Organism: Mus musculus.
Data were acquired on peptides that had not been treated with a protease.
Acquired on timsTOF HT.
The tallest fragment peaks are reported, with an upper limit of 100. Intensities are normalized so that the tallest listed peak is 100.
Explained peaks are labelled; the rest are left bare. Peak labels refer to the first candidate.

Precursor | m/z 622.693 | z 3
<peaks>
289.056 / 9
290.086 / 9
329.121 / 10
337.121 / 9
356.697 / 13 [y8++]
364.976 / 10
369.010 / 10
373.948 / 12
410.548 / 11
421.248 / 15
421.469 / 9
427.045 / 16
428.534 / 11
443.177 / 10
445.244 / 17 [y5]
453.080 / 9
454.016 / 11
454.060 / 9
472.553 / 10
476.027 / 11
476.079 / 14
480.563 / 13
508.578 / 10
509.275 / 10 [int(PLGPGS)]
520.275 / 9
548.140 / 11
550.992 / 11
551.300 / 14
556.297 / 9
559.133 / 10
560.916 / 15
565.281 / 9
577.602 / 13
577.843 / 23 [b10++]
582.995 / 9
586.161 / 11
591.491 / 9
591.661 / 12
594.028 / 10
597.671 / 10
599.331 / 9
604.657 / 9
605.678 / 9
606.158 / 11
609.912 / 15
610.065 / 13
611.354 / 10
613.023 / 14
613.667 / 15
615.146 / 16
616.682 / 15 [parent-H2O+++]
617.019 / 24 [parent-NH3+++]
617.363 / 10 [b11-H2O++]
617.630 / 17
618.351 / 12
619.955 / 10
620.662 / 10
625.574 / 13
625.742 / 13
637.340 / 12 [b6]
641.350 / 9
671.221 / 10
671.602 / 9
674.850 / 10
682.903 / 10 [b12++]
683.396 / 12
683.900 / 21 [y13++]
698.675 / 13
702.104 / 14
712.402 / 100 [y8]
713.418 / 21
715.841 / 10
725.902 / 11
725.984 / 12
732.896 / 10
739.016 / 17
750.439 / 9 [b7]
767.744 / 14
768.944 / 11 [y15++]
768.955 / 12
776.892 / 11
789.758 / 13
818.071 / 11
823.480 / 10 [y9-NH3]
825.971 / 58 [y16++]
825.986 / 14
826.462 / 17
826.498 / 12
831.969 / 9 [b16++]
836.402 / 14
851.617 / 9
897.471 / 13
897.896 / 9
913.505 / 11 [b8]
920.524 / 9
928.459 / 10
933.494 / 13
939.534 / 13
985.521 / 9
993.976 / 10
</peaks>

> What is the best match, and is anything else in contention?
SKNGIHLYLKPLGPGSGK, 99%

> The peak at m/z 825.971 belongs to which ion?
m/z 825.971 is labelled y16++, which refers to the last 16 residues (NGIHLYLKPLGPGSGK), charge 2+.

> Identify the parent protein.
Cytochrome P450 4B1 (Cyp4b1, Q64462), residues 494 to 511.

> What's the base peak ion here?
Ion: y8. m/z: 712.402. Corresponds to the last 8 residues (PLGPGSGK), charge 1+.